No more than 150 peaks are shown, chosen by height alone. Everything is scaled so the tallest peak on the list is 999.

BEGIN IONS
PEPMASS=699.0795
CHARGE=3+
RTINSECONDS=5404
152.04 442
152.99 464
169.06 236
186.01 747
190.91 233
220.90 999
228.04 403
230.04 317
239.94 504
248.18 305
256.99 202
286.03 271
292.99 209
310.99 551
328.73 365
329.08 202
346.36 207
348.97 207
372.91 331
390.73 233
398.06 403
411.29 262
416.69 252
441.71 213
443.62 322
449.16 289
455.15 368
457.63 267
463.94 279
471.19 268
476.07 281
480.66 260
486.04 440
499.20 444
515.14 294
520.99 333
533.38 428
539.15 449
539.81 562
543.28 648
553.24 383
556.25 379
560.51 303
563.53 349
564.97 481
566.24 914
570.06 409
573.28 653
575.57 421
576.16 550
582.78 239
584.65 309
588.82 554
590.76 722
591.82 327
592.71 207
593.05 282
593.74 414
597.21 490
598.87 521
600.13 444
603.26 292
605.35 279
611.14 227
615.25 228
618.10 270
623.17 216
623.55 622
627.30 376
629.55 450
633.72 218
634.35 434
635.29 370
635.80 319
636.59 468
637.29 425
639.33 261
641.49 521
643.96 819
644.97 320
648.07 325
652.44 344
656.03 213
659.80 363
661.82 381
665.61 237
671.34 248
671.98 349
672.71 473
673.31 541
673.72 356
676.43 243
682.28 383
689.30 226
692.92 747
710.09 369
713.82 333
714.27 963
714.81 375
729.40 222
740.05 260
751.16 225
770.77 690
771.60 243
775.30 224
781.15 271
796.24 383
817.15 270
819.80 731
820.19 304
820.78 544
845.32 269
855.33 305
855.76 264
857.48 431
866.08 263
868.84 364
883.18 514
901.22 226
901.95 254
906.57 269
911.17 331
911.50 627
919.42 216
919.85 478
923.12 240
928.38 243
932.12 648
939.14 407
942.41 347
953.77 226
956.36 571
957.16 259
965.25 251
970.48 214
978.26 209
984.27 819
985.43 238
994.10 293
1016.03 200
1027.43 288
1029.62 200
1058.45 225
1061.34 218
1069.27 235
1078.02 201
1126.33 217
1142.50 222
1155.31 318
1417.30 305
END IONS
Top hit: GTVQAVLGDKVAVQGVNIAKK (almost certain)
Modified residues: none | Molecular formula: C92H163N27O28 | Theoretical neutral mass: 2094.2161 Da | Intensity explained: 9% | Bonds covered: 11 of 20 | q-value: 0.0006 | Source protein: Large ribosomal subunit protein uL24 (rplX, Q0K630) | Protein positions: 22-42 | Stretches of unproven order: G1-V3, G8-V11, A12-V13, G15-V16, N17-I18
Matched peaks:
346.36 y3
573.28 y5
729.40 y7
857.48 y8
1027.43 y10
714.27 y14++
770.77 y15++
820.19 y16++
855.76 y17++
919.85 y18++
556.25 b6
911.17 b19++

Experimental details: Source species: Cupriavidus necator H16. Experimental condition: strain: H16 (ATCC 17699); material: cell pellet; medium: defined minimal medium DSM 55 modified. Digestion enzyme: trypsin. Spectra from Orbitrap Fusion Lumos. Low-resolution MS/MS; allow 0.5 m/z on fragment masses.